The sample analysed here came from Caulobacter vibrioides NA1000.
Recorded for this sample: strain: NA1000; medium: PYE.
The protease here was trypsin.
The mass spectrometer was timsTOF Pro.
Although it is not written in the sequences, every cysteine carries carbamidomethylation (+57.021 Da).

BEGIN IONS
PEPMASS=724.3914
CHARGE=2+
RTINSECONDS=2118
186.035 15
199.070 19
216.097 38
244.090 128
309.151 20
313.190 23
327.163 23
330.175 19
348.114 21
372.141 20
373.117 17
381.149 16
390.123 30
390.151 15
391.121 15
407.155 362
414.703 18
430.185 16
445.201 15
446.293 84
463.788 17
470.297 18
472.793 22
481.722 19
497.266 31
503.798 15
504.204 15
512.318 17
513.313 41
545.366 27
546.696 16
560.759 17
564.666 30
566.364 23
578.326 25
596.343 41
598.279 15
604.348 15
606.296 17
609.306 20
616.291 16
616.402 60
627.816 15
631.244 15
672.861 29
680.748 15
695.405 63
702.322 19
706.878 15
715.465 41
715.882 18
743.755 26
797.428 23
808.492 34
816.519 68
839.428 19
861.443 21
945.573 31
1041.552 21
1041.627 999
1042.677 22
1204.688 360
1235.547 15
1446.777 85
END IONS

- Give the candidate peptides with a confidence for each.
  NEYPQTVAVVLSK
Estimated probability: 0.99
Runners-up: nothing close

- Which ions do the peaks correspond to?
  y10 = 1041.627 | b3 = 407.155 | y11 = 1204.688 | b2 = 244.090 | y4 = 446.293 | y8 = 816.519 | y6 = 616.402 | y7 = 715.465 | a2 = 216.097 | b3-NH3 = 390.123 | y5 = 545.366 | internal-PQT = 327.163 | y9^2+ = 472.793 | p-NH3^2+ = 715.882 | y9-H2O^2+ = 463.788 | y10-H2O^2+ = 512.318 | b4 = 504.204